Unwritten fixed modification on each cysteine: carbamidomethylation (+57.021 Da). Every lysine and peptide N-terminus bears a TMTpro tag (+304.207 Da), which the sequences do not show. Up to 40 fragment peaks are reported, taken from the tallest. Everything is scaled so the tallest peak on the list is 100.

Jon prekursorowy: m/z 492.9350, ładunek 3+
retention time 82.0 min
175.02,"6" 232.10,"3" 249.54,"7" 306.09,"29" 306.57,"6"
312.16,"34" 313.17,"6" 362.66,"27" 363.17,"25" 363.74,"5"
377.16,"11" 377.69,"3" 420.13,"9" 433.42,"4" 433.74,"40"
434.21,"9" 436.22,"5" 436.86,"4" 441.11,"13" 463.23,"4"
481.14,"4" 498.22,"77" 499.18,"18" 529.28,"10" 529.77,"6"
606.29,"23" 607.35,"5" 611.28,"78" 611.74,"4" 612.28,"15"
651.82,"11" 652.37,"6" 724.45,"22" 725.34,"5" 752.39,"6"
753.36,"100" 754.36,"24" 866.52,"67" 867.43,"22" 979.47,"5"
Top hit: DWFLLGEHR - 0.99
Mass error: -1.0 ppm
Explained intensity: 85%
Bond coverage: 8 of 8
Species: Streptomyces formicae
Ions assigned: 175.02 is y1, 249.54 is y4^2+, 306.09 is y5^2+, 312.16 is y2, 362.66 is y6^2+, 377.16 is b3^2+, 420.13 is b1, 433.74 is b4^2+, 436.22 is y7^2+, 441.11 is y3, 498.22 is y4, 499.18 is y4 isotope, 529.28 is y8^2+, 606.29 is b2, 607.35 is b2 isotope, 611.28 is y5, 651.82 is b8^2+, 724.45 is y6, 753.36 is b3, 754.36 is b3 isotope, 866.52 is b4, 867.43 is b4 isotope, 979.47 is b5

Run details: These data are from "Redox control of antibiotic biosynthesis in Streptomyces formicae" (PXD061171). Taxon: Streptomyces formicae. Sample conditions: material: whole-cell biomass; medium: SFM agar; time: 5 days growth. The digest was prepared with trypsin. Recorded with CID fragmentation (instrument: Orbitrap Eclipse). MS2 resolution: low (0.5 m/z tolerance).